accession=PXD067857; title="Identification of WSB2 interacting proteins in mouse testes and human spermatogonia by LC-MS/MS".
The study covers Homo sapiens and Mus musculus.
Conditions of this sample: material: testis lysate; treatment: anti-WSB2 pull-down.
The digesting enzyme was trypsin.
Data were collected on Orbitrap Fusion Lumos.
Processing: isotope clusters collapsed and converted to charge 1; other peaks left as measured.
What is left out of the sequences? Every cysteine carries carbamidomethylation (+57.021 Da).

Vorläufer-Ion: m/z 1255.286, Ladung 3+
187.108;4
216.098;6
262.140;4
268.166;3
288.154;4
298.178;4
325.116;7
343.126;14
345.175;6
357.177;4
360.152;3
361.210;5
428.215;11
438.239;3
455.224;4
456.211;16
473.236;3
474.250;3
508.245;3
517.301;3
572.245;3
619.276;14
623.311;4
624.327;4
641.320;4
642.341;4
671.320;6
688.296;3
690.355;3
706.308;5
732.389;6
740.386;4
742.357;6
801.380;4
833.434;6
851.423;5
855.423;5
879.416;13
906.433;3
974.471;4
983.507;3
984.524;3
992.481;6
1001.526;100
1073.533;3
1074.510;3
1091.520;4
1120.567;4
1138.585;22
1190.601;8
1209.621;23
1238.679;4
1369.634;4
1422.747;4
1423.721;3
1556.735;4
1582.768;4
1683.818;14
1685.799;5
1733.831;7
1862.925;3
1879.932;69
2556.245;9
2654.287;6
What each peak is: 1001.53 y9, 1879.93 y17, 1209.62 y11, 1138.59 y10, 456.21 b5-NH3, 343.13 b4-NH3, 619.28 b6-NH3, 1683.82 y15, 2556.25 y24, 1190.60 b12-H2O, 833.43 y7, 216.10 b2, 671.32 int. PVTCNV, 992.48 b10-H2O, 345.18 int. SSGL, 732.39 y6, 706.31 b7-NH3, 361.21 y3, 1120.57 y10-H2O, 187.11 int. SV, 1091.52 y20(2+), 262.14 y2, 1422.75 y13, 298.18 int. PVT, 455.22 b5-H2O, 288.15 int. SLS, 517.30 y4, 983.51 y9-H2O, 1862.93 y17-NH3, 473.24 b5, 360.15 b4, 906.43 b9-NH3
Peptide call: QSSGLYSLSSVVSVTSSSQPVTCNVAHPATNTK[+27.9949]VDK - 0.40
Measured neutral mass: 3762.836 Da